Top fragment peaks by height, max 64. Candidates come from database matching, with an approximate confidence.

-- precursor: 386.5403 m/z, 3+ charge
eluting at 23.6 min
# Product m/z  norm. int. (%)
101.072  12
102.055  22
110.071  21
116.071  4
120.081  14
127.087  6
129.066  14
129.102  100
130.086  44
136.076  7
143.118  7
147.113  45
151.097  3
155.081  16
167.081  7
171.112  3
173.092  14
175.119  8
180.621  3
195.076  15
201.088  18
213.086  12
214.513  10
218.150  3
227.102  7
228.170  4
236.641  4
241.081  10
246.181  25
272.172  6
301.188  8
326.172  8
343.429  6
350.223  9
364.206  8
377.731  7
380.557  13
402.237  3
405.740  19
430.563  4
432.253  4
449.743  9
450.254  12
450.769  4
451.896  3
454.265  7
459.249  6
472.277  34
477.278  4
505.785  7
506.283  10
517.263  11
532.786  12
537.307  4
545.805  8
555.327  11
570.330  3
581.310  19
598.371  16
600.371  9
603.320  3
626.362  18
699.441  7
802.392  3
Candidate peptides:
* EEAEVKPEVK	0.99
Mods: none
Calculated monoisotopic mass: 1156.5976 Da
Explained intensity: 46%
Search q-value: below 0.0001
Measured neutral mass: 1156.599 Da
Residues whose order the peaks leave open: E1-E4, P7-E8
Labelled peaks: a1 102.055, y1-H2O 129.102, y1-NH3 130.086, y1 147.113, y2-H2O 228.170, y4++ 236.641, b2-H2O 241.081, y2 246.181, PEV internal 326.172, y6++ 350.223, y7-H2O++ 405.740, y4-H2O 454.265, y4 472.277, y9-H2O++ 505.785, y5 600.371, y6 699.441

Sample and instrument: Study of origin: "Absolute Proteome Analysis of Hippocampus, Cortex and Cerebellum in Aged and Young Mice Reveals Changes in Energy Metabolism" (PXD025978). Organism of origin: Mus musculus. Sample conditions: strain: C57BL/10J; extract: SDS lysate, MED FASP LysC and trypsin digest. Cleavage enzyme: trypsin. Instrument and fragmentation method: Q Exactive HF, HCD.